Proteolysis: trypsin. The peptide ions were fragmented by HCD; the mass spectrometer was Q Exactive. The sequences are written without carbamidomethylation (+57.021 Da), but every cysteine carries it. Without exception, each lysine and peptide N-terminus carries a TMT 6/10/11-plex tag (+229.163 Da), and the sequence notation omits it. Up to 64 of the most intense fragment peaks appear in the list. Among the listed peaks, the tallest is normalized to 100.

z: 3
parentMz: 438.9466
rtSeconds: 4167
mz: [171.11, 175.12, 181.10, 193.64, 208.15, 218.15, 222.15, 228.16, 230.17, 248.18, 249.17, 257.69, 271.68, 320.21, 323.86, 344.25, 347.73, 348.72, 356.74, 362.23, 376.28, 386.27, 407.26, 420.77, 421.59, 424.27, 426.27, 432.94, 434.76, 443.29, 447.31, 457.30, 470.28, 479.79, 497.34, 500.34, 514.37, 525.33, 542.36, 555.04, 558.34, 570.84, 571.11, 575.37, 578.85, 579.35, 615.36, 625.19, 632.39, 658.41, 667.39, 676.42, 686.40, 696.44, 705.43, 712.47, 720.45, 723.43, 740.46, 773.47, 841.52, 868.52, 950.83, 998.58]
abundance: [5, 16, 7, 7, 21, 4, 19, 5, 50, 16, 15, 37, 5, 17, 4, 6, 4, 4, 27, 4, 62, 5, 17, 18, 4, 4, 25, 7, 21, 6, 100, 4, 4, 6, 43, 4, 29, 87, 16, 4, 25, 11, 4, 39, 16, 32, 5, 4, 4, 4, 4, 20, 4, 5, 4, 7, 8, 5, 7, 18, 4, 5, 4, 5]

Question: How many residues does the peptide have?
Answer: It contains 8 residues.

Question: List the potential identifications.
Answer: RGVPTQAK
Match confidence: 0.99

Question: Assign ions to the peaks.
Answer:
ion	m/z
y1 +K	376.28
y2 +A	447.31
y3 +Q	575.37
y4 +T	676.42
y5 +P	773.47
b1 +R	386.27
b1 2+	193.64
b2 +G	443.29
b2 2+	222.15
b3 +V	542.36
b3 2+	271.68
b4 2+ +P	320.21
b5 +T	740.46
b6 +Q	868.52
b6 2+	434.76
b7 2+ +A	470.28
y3-NH3	558.34
y4-H2O	658.41
b2-NH3	426.27
b3-NH3	525.33
b5-NH3	723.43
a3	514.37
a5	712.47
prec-H2O 3+	432.94
tag ion	230.17